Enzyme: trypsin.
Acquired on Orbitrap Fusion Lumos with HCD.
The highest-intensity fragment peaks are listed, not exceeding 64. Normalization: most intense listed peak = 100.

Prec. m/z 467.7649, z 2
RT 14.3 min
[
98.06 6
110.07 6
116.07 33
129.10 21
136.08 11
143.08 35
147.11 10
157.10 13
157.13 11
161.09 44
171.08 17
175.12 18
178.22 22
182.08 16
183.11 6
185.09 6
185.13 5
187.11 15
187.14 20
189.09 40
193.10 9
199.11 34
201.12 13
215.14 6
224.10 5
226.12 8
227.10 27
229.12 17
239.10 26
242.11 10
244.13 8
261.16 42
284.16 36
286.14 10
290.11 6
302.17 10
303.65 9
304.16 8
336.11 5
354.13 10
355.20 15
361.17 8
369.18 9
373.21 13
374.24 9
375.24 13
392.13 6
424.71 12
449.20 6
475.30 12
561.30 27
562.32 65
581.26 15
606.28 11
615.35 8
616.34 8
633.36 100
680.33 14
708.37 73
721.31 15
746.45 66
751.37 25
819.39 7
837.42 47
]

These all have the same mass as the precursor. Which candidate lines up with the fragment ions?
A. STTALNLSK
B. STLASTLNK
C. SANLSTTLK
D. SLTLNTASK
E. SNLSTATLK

(B)

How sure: 0.99
Identified fragments: {"y1-H2O": 129.10, "y1": 147.11, "a2": 161.09, "b2-H2O": 171.08, "internal-TL-CO": 187.14, "b2": 189.09, "internal-TL": 215.14, "y2-NH3": 244.13, "y2": 261.16, "b3-H2O": 284.16, "b3": 302.17, "b4-H2O": 355.20, "b4": 373.21, "y3": 374.24, "y4": 475.30, "y5": 562.32, "y6-H2O": 615.35, "y6-NH3": 616.34, "y6": 633.36, "y7": 746.45}